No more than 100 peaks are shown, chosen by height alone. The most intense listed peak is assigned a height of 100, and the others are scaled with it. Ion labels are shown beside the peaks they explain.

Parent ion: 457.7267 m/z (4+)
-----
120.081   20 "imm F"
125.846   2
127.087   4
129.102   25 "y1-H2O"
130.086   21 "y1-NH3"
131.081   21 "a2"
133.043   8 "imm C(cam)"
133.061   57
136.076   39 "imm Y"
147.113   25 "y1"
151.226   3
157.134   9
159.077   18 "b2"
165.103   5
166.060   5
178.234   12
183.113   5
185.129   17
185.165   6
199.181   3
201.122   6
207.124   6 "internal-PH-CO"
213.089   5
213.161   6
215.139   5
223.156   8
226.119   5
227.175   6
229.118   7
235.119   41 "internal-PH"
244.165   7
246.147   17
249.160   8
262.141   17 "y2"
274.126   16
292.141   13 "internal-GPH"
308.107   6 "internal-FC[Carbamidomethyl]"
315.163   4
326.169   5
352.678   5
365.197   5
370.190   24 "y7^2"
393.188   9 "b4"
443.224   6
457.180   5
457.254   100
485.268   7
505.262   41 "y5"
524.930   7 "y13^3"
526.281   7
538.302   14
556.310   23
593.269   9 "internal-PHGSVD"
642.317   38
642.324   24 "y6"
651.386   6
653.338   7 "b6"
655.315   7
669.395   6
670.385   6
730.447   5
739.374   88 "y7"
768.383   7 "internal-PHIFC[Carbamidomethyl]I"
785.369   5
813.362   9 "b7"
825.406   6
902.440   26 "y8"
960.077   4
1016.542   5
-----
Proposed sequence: TGPHIFC[Carbamidomethyl]IYPHGSVDK (0.99)
Theoretical neutral mass: 1826.8774 Da
Bonds covered: 11 of 15
Protein match: Proteasome subunit beta (LOC113493286, A0A7E5VFI2)
Residues: 145-160
Taxon: Trichoplusia ni
Order not fixed by the main ion series: T1-G2, I5-F6, G12-V14

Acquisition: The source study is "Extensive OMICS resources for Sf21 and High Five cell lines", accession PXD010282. Species listed for the study: Spodoptera frugiperda and Trichoplusia ni. Experimental condition: strain: High Five; material: cells; extract: tryptic peptides, high pH reversed-phase prefractionated; method: MaxQuant Andromeda peak list, HCD FTMS. Digestion protease: trypsin. Fragments with a clear isotope pattern were recalculated as singly charged ions.